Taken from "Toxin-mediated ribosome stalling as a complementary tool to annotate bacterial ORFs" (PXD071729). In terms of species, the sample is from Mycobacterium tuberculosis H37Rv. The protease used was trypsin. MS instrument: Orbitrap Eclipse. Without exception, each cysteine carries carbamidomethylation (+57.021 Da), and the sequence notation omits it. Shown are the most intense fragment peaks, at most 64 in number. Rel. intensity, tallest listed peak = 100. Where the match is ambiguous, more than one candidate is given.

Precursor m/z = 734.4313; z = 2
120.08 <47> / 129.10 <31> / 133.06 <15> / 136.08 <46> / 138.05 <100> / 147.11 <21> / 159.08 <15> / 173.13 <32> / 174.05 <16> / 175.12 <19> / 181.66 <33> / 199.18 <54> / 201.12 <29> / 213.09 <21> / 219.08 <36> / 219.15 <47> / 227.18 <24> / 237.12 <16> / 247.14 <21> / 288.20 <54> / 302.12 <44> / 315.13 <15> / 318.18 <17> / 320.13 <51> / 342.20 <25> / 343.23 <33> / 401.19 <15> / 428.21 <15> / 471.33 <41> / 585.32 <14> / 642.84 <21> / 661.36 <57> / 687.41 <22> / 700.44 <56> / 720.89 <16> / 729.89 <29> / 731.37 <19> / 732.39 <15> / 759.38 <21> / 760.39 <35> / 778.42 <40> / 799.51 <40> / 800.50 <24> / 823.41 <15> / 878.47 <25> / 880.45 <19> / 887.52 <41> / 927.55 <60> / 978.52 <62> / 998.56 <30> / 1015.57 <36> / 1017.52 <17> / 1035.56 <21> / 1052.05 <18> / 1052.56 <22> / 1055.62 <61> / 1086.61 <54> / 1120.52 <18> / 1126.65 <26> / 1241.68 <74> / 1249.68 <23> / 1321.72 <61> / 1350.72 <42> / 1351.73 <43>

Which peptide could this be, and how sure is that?
LLDAGAQVVVVDLR
How sure: firm, 99%

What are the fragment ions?
175.12 [y1] | 199.18 [a2] | 227.18 [b2] | 288.20 [y2] | 315.13 [int. DAGA] | 342.20 [b3] | 700.44 [y6] | 799.51 [y7] | 927.55 [y8] | 1055.62 [y10] | 1126.65 [y11] | 1241.68 [y12]